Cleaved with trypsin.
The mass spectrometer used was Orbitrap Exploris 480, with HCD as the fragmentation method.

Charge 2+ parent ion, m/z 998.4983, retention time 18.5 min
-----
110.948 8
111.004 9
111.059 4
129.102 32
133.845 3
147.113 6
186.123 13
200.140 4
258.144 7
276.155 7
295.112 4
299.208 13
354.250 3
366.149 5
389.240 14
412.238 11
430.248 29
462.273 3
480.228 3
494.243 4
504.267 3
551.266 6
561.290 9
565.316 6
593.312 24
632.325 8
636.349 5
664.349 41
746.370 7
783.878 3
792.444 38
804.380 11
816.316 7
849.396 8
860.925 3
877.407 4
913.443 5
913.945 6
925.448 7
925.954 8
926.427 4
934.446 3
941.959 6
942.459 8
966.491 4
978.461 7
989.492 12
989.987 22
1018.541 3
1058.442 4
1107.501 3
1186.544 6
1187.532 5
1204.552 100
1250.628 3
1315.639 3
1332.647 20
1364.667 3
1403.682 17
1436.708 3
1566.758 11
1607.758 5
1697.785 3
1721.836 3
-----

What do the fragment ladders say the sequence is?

In neutral form, the 2+ precursor at m/z 998.4983 has a mass of 1994.982 Da.

y ions read from the C-terminal end; the starting point is water plus a proton (19.018):
y1 147.113: +128.095 = K
y2 276.155: +129.042 = E
y3 389.240: +113.085 = L/I
y4 504.267: +115.027 = D
y5 561.290: +57.023 = G
y6 632.325: +71.035 = A
y7 746.370: +114.045 = N
y8 877.407: +131.037 = M
y9 978.461: +101.054 = T
y10 1107.501: +129.040 = E
y11 1204.552: +97.051 = P
y12 1332.647: +128.095 = K
y13 1403.682: +71.035 = A
y14 1566.758: +163.076 = Y
y15 1697.785: +131.027 = M
Interval from the last y ion to the full peptide (MH+): 298.20 = unidentified residues

b ladder, read from the N-terminal end, beginning with a proton (1.007):
b(n) 299.208: +298.201 = unidentified residues
b(n) 430.248: +131.040 = M
b(n) 593.312: +163.064 = Y
b(n) 664.349: +71.037 = A
b(n) 792.444: +128.095 = K
b(n) 1018.541: +226.097 = a gap (could be E + P, in either order)
b(n) 1250.628: +232.087 = a gap (could be M + T, in either order)
b(n) 1364.667: +114.039 = N
b(n) 1607.758: +243.091 = a gap (could be D + Q, or E + N, or G + W, in either order)
From the last b ion to the whole peptide (MH+, less water): 370.22 = unidentified residues

These steps get as far as [gap 298.201]MYAKPETMNAGDLEK, leaving the gaps open. Leu and Ile weigh the same, so both are written L.

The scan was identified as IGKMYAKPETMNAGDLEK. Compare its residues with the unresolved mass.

IGK accounts for the 298.201 gap (calc. 298.200).
Peptide mass: 1994.981 Da (calculated).

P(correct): 99%
Explained peaks: 129.102 -> y1-H2O, 147.113 -> y1, 186.123 -> int. GK, 200.140 -> int. AK, 258.144 -> y2-H2O, 276.155 -> y2, 295.112 -> int. MY, 299.208 -> b3, 366.149 -> int. MYA, 389.240 -> y3, 412.238 -> b4-H2O, 430.248 -> b4, 480.228 -> int. GKMY, 494.243 -> int. KMYA, 504.267 -> y4, 561.290 -> y5, 565.316 -> a5, 593.312 -> b5, 632.325 -> y6, 664.349 -> b6, 746.370 -> y7, 783.878 -> y14^2, 792.444 -> b7, 804.380 -> b15^2, 849.396 -> y15^2, 860.925 -> b16^2, 877.407 -> y8, 913.443 -> y16^2, 913.945 -> y16^2+i, 925.448 -> b17^2, 925.954 -> b17^2+i, 941.959 -> y17^2, 942.459 -> y17^2+i, 978.461 -> y9, 989.492 -> precursor-H2O^2, 989.987 -> precursor-NH3^2, 1018.541 -> b9, 1107.501 -> y10, 1186.544 -> y11-H2O, 1187.532 -> y11-NH3, 1204.552 -> y11, 1250.628 -> b11, 1332.647 -> y12, 1364.667 -> b12, 1403.682 -> y13, 1566.758 -> y14, 1607.758 -> b15, 1697.785 -> y15